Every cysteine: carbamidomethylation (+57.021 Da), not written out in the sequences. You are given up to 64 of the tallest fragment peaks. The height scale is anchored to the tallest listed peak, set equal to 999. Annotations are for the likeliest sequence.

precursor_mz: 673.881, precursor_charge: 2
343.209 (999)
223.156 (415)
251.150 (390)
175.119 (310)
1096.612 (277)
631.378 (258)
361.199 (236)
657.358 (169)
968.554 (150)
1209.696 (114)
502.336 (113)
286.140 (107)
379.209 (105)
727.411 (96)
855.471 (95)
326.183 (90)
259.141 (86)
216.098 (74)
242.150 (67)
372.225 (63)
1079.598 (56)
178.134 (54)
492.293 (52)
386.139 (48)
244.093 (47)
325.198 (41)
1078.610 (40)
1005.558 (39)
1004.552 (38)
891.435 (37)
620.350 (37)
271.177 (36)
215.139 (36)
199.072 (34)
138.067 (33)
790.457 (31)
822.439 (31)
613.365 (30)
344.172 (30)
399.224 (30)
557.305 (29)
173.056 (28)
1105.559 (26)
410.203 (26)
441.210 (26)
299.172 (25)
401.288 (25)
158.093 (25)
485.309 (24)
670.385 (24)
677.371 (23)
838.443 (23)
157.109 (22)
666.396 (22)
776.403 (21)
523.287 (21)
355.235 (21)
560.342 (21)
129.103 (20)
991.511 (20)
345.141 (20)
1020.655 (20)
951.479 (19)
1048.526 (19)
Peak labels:
mz,ion
157.109,y1-H2O
158.093,y1-NH3
175.119,y1
223.156,a2
242.150,int(LQ)
251.150,b2
299.172,int(LQG)
325.198,y3-H2O
326.183,y3-NH3
343.209,y3
355.235,int(LQL)
361.199,b3-H2O
379.209,b3
441.210,y4-NH3
492.293,b4
557.305,y5
620.350,b5
670.385,y6
677.371,b6
727.411,y7
790.457,b7
838.443,y8-NH3
855.471,y8
968.554,y9
1004.552,b9
1005.558,b9+i
1078.610,y10-H2O
1096.612,y10
1209.696,y11
Assignment: HLQLQGLVDPAR - very high
Mods: none
Molecular formula: C59H99N19O17
Calculated monoisotopic mass: 1345.7466 Da
Matched intensity: 69%
Bonds covered: 9 of 11
Protein: Valine--tRNA ligase (VARS1, P26640)
Protein's organism: Homo sapiens
Neutral mass: 1345.747 Da
Order not fixed by the main ion series: V8-D9, P10-A11

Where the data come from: The sample is from Homo sapiens. Sample details: clinical group: histologically normal; time: adult; material: monocytes; extract: basic reversed-phase peptide fractionation; method: basic reversed-phase fractionation, LTQ Orbitrap Elite; fraction: 24. The fragmentation method was HCD.